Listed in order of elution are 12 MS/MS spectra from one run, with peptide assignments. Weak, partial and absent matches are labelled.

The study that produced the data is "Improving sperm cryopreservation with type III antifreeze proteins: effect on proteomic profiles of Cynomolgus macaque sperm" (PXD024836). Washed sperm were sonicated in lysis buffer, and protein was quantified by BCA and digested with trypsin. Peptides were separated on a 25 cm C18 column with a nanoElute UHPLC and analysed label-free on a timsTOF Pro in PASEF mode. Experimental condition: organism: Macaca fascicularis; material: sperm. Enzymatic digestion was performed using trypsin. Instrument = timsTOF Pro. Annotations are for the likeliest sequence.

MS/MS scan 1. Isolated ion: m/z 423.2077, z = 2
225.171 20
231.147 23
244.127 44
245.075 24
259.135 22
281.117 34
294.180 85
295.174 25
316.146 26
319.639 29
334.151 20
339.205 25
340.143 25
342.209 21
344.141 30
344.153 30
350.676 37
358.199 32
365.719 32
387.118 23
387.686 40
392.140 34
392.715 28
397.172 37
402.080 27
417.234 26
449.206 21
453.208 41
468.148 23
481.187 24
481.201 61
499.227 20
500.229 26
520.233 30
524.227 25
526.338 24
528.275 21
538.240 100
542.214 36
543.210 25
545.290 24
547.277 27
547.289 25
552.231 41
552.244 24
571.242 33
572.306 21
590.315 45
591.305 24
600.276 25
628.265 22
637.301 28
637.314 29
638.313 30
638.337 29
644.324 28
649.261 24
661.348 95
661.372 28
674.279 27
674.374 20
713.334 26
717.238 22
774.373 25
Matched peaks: 294.180 (y2); 387.686 (y6²⁺); 520.233 (y4-H2O); 538.240 (y4); 552.244 (b5); 637.314 (y5); 774.373 (y6)
Putative peptide: AHVDEFK (40%)

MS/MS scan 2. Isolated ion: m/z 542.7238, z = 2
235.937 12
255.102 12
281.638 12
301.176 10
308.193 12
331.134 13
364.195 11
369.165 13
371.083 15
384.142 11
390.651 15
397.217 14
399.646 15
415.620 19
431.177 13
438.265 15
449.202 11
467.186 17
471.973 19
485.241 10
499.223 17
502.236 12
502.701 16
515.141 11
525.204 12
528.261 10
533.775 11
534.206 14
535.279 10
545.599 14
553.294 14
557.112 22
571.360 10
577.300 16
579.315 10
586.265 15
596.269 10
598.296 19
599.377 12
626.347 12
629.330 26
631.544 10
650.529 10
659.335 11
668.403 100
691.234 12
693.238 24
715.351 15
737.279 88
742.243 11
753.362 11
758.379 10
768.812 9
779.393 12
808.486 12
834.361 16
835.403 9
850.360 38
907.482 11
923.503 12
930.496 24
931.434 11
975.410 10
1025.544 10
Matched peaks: none made
Putative peptide: not identified

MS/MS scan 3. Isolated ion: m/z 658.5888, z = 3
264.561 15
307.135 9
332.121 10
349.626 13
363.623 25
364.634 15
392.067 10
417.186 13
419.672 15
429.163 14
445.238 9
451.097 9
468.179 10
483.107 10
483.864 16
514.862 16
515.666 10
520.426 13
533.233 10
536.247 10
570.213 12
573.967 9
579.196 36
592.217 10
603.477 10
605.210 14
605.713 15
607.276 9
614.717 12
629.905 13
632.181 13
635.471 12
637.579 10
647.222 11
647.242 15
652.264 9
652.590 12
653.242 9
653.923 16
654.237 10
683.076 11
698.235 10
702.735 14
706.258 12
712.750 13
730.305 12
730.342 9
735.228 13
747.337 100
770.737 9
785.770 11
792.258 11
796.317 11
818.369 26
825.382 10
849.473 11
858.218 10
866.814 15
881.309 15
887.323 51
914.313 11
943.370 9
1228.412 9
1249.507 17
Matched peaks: 605.210 (b10-NH3²⁺); 605.713 (b10-NH3²⁺ isotope); 652.590 (precursor-H2O³⁺); 653.242 (b11-H2O²⁺); 730.305 (y6-H2O)
Putative peptide: NC[+57.0215]HC[+57.0215]ENGWAPPNC[+57.0215]ETK (60%); alternatively DHDNEEYC[+57.0215]QNSGRHGR (5%)

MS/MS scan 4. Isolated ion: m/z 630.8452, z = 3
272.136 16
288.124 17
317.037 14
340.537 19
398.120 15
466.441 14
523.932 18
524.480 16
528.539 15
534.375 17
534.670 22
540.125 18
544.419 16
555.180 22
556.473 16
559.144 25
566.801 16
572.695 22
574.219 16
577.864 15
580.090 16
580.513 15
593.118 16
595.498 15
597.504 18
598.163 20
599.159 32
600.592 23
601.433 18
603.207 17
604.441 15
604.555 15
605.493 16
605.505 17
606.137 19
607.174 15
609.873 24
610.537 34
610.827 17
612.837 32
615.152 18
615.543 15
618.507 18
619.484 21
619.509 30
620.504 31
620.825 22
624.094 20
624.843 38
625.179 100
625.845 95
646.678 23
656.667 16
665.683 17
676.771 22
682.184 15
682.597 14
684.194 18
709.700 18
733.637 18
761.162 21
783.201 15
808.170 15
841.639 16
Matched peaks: none made
Putative peptide: unknown

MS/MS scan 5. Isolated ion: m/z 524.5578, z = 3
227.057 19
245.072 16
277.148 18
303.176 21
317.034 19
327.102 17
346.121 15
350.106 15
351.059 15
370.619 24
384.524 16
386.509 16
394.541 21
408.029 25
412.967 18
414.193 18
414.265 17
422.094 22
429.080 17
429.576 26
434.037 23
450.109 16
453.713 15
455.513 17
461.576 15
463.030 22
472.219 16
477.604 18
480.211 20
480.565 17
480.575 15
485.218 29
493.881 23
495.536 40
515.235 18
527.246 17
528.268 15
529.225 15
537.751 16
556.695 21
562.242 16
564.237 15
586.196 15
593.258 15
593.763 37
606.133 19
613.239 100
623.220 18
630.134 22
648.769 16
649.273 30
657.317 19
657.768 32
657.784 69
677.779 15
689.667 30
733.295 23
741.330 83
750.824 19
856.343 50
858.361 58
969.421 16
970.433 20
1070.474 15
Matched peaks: 346.121 (internal EDT); 485.218 (y7²⁺); 527.246 (y8-NH3²⁺); 593.258 (y9²⁺); 613.239 (y4); 648.769 (y10-H2O²⁺); 649.273 (y10-NH3²⁺); 657.784 (y10²⁺); 741.330 (y5); 750.824 (y11²⁺); 856.343 (y6); 969.421 (y7); 970.433 (y7 isotope); 1070.474 (y8)
Putative peptide: AWEDTLDKYC[+57.0215]DR (95%)
Theoretical neutral mass: 1570.6722 Da

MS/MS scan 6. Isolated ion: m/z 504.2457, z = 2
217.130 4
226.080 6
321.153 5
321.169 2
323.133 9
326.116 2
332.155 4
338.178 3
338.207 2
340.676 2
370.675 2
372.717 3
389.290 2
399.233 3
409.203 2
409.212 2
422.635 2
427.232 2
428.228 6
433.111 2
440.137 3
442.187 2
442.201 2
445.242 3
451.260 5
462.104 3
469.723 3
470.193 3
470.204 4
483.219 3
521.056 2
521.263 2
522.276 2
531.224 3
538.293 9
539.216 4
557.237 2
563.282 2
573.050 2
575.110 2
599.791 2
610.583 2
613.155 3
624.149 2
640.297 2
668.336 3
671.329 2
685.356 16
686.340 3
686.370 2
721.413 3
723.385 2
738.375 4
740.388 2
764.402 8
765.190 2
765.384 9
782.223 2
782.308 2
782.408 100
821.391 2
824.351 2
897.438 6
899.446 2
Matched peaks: none made
Putative peptide: no peptide assigned

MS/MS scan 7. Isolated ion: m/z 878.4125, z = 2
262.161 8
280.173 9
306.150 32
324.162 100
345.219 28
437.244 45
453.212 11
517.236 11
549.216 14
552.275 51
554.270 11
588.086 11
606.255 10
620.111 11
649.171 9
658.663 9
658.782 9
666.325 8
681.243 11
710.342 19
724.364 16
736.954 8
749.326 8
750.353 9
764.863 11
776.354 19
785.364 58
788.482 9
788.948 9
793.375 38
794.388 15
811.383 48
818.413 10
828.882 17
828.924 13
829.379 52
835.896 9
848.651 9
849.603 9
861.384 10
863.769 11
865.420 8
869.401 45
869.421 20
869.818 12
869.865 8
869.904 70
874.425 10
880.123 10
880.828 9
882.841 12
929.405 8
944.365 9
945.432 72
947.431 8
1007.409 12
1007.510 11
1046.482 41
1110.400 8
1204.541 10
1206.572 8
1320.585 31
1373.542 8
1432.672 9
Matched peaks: 710.342 (b6); 749.326 (y5); 793.375 (b7-H2O); 811.383 (b7); 869.401 (precursor-H2O²⁺); 869.904 (precursor-NH3²⁺); 945.432 (y7); 1007.510 (b9); 1046.482 (y8)
Putative peptide: MEGRVHTVPC[+57.0215]PMWR (35%)

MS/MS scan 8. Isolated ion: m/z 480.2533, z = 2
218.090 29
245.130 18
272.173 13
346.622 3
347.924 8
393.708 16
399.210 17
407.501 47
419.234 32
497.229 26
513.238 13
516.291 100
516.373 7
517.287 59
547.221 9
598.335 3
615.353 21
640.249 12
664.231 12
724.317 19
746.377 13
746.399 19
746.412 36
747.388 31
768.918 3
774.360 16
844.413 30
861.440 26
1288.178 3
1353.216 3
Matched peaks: none made
Putative peptide: unidentified

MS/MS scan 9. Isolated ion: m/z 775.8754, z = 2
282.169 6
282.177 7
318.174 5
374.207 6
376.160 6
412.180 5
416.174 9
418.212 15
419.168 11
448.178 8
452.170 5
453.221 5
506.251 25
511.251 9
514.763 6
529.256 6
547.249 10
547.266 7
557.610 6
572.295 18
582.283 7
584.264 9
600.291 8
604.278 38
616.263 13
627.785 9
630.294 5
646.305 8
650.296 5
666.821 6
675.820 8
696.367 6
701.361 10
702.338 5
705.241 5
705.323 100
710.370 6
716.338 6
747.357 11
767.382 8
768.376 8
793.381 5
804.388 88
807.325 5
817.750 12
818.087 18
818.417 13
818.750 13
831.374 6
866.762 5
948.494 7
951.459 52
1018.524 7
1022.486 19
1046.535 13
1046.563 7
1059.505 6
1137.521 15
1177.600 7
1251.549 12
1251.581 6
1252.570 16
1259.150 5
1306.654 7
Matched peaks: none made
Putative peptide: none found

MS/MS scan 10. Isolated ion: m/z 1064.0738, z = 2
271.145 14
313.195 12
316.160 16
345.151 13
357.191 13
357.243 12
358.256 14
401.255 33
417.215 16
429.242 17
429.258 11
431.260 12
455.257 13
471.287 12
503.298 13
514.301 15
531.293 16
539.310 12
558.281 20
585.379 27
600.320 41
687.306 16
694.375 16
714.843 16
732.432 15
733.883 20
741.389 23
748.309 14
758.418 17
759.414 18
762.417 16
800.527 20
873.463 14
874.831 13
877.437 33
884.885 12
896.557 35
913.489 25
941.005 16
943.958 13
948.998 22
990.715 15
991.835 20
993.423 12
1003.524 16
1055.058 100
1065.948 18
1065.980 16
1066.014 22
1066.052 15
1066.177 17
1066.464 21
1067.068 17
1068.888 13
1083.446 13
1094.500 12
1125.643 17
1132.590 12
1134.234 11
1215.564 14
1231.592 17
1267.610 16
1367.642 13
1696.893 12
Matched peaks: none made
Putative peptide: none found

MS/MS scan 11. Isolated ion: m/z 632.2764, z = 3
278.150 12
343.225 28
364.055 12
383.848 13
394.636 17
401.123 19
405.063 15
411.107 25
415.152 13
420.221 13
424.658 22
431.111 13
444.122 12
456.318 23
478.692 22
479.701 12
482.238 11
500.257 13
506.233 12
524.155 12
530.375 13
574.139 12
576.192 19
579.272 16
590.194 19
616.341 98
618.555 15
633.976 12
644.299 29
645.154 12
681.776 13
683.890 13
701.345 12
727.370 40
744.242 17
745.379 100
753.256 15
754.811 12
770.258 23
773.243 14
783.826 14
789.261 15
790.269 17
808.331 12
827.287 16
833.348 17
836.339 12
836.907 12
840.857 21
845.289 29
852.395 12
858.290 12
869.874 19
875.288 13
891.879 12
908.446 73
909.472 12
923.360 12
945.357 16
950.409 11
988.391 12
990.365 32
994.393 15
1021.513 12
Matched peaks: none made
Putative peptide: unknown

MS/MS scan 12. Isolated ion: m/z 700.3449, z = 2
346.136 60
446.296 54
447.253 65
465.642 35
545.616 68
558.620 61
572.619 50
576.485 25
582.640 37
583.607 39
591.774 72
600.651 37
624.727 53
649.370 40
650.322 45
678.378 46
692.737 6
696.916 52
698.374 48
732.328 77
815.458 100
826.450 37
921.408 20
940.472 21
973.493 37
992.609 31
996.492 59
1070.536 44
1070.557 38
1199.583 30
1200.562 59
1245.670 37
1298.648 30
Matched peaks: 591.774 (y10-NH3²⁺); 973.493 (y8); 996.492 (b9); 1070.557 (y9); 1199.583 (y10)
Putative peptide: SLEPPEELTQTR (65%)